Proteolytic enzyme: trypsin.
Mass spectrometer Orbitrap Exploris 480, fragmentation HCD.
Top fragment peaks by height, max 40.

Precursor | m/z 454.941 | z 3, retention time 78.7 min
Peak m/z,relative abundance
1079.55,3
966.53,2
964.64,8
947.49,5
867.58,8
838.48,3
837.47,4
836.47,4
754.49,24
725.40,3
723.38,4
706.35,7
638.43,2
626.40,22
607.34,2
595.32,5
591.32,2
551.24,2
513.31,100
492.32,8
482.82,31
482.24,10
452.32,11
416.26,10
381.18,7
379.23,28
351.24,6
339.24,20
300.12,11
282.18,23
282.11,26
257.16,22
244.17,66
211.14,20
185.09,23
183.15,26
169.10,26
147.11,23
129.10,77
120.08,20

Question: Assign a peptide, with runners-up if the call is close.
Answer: DPSVPLKIPLQR (99%)

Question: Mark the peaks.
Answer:
183.15 → int(PL-CO)
185.09 → a2
211.14 → int(PL)
257.16 → y4(2+)
282.11 → b3-H2O
300.12 → b3
339.24 → int(PLK)
416.26 → y3
452.32 → int(PLKI)
482.82 → y8(2+)
513.31 → y4
626.40 → y5
754.49 → y6
867.58 → y7
964.64 → y8

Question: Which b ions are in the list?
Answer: b3.

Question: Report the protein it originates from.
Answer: Mitochondrial genome maintenance exonuclease 1 (MGME1, Q9BQP7), residues 116 to 127.

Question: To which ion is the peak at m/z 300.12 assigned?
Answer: m/z 300.12 is assigned as b3, that is, the first 3 residues (DPS), charge 1+.

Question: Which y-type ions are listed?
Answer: y3, y4, y5, y6, y7 and y8.